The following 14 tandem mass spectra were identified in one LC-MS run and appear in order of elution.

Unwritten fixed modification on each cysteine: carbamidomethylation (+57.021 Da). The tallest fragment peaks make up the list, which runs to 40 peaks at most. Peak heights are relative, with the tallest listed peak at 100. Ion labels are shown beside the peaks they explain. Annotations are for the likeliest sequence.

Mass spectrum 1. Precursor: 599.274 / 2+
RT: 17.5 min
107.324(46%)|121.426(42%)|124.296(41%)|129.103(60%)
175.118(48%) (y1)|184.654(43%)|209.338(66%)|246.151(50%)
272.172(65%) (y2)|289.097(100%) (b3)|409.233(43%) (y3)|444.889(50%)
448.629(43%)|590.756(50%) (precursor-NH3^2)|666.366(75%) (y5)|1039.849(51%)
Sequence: CGAQDKEHPR 99%
Taxon: Homo sapiens

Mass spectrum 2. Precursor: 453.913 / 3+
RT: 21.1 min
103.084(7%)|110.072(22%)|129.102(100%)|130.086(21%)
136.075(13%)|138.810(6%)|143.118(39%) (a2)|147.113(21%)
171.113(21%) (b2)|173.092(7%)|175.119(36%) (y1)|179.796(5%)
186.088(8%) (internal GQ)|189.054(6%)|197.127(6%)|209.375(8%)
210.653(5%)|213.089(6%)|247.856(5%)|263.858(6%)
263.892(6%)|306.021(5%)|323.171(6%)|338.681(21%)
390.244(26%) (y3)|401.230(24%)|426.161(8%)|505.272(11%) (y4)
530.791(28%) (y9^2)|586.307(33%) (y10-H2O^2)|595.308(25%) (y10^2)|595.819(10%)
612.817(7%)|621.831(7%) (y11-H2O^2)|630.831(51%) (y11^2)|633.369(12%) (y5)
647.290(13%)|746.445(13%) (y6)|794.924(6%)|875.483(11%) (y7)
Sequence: VAEGQELKDKSR 99%
Taxon: Homo sapiens

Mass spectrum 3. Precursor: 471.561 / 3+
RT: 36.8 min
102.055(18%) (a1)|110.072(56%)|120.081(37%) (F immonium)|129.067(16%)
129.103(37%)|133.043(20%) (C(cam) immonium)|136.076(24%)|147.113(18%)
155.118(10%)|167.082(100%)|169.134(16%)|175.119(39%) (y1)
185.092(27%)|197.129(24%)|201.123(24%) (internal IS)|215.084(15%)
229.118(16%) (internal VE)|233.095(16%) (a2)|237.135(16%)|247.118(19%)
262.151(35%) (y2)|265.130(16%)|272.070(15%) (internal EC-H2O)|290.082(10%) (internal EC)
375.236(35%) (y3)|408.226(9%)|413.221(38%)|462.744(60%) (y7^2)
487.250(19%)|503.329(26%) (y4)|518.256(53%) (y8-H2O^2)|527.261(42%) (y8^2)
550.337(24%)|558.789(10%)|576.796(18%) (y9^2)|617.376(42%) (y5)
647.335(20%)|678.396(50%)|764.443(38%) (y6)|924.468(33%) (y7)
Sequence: EMVECFNKISR 99%
Taxon: Homo sapiens

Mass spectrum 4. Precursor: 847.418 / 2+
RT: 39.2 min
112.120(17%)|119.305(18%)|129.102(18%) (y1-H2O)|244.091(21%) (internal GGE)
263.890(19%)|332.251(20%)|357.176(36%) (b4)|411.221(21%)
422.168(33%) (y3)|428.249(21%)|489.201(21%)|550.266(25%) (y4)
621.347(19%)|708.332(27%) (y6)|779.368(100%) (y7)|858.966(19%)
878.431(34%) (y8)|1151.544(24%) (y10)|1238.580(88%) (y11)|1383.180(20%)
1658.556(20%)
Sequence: LGGEVSCLVAGTKCDK 99%
Taxon: Homo sapiens

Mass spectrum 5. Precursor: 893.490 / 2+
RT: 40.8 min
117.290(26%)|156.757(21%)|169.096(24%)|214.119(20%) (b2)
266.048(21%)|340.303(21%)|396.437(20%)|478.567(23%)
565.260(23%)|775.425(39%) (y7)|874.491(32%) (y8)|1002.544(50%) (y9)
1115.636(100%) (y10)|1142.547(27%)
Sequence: VNTENLLQVENTGKVK 90%
Taxon: Homo sapiens

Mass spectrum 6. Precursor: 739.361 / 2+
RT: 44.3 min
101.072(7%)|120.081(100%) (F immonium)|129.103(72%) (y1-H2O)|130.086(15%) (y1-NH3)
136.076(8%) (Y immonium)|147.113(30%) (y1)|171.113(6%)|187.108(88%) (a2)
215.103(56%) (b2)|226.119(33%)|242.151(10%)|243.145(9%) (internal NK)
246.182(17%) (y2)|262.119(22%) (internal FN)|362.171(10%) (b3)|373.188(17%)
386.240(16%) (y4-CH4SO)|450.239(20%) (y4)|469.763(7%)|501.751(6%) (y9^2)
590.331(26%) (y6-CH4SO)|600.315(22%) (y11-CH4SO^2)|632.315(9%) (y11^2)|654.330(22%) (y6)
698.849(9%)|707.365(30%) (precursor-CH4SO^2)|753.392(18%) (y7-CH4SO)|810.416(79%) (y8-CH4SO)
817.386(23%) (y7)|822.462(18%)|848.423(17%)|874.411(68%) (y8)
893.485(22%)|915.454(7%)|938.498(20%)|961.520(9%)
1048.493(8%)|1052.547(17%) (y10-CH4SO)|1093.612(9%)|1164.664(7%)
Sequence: DVFNKGYGFGM(ox)VK 99%
Taxon: Homo sapiens

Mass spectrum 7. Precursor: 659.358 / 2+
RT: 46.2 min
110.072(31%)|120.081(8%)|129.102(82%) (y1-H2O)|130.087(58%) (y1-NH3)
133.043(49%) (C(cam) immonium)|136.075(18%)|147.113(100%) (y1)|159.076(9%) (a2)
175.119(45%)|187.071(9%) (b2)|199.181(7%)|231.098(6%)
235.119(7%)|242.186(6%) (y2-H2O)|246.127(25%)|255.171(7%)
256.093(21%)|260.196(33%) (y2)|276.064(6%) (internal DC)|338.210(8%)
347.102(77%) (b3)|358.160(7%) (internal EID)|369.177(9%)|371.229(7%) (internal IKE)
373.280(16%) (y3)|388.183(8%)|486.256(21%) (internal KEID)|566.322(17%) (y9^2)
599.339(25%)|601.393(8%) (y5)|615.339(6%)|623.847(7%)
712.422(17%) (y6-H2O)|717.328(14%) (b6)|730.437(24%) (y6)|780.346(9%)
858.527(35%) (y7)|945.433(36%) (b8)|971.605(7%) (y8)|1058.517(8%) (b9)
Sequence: ADCIKEIDLLK 99%
Taxon: Homo sapiens

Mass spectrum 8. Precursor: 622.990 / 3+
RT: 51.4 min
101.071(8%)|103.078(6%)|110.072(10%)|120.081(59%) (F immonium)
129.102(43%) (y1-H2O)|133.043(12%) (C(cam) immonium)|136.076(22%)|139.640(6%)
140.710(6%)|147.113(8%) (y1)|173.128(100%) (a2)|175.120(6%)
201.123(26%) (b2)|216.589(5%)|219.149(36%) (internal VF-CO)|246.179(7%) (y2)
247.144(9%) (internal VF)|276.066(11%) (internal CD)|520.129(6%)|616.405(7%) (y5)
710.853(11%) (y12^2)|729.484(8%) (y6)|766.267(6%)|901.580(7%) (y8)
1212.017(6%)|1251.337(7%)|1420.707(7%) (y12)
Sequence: TVFVCDEDATLELKVK 90%
Taxon: Homo sapiens

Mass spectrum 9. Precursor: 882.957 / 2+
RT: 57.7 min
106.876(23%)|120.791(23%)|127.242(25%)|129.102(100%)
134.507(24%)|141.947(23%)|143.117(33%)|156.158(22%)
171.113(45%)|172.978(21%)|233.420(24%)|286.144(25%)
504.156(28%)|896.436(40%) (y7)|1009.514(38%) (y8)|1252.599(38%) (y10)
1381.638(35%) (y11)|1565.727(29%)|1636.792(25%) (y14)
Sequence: KAALEQDLAFWYGPR 90%
Taxon: Homo sapiens

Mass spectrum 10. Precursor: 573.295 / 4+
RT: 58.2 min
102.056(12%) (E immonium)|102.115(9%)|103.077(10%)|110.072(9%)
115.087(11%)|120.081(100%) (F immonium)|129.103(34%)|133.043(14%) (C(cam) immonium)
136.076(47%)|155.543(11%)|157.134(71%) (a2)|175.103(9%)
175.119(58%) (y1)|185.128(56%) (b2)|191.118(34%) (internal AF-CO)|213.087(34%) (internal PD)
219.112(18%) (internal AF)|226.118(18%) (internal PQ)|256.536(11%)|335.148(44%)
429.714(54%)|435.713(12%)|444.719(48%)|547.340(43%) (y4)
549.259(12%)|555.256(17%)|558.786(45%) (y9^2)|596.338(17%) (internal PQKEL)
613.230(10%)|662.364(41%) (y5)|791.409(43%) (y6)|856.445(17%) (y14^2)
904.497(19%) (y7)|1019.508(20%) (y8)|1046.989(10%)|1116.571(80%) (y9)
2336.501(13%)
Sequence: IAFSCPQKELPDLEDLMKR 99%
Taxon: Homo sapiens

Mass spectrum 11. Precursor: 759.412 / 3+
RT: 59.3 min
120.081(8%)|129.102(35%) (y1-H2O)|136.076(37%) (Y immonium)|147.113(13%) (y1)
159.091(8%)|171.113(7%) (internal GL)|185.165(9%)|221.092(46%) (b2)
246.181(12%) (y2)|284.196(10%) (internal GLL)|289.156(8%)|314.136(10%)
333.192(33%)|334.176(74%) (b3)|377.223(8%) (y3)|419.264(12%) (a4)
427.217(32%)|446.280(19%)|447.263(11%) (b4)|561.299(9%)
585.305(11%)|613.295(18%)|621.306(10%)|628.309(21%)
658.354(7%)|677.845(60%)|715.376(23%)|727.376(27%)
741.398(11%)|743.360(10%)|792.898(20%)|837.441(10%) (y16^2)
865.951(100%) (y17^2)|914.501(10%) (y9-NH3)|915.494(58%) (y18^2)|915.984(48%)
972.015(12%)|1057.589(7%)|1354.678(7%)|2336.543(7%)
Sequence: YGLLVGGAASHRYDLGGLVMVK 90%
Taxon: Homo sapiens

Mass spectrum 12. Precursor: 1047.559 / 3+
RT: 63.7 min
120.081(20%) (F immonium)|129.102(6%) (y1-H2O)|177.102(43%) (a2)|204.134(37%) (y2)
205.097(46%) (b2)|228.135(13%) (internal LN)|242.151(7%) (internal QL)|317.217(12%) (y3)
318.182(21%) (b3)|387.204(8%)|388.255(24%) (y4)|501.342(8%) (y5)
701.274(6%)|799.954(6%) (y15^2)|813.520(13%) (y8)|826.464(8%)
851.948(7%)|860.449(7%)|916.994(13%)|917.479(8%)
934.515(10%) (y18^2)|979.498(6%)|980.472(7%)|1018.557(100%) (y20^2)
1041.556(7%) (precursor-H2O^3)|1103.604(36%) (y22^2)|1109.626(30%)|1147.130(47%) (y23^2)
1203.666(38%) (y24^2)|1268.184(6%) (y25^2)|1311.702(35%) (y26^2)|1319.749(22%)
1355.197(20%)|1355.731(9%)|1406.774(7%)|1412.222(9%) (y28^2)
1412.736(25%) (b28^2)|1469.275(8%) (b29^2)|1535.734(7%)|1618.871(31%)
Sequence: GFLNSSELSGLPAGPDREGSLKDQLALAIGK 99%
Taxon: Homo sapiens

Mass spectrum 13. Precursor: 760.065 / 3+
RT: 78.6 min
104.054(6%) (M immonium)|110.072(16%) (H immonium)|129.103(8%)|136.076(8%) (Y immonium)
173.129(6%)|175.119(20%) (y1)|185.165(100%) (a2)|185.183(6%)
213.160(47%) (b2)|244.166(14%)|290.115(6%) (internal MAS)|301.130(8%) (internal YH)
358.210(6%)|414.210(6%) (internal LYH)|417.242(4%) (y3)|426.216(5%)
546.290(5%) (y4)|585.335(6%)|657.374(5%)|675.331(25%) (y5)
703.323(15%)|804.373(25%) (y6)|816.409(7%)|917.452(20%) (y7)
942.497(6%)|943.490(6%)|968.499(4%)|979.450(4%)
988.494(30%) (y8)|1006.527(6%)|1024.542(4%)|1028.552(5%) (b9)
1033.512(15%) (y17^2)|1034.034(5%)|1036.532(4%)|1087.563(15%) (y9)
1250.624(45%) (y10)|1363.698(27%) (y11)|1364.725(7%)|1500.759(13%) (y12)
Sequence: LVMASLYHIYVALEEEIER 99%
Taxon: Homo sapiens

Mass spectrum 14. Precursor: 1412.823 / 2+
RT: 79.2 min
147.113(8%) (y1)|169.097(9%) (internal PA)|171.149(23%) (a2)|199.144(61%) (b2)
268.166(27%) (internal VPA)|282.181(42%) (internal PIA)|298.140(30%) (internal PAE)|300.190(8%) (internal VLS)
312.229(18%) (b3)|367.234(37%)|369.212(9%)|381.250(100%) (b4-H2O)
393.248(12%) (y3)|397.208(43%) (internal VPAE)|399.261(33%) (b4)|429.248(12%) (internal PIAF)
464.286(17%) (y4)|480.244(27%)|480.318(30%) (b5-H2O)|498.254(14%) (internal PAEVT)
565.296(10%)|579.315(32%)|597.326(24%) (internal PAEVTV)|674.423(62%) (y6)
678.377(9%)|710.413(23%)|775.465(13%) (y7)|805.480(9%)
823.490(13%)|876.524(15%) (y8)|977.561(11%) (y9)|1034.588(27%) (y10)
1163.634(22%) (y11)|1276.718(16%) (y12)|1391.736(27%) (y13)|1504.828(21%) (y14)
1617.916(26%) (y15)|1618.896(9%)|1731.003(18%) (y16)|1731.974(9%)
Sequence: VVLSVPAEVTVILLDIEGTTTPIAFVK 99%
Taxon: Homo sapiens

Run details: Source species: Homo sapiens. Recorded for this sample: run type: fraction series; material: kidney cortex biopsy, pooled; fraction: gel slice 17. For digestion, trypsin was used. MS used: Q Exactive HF.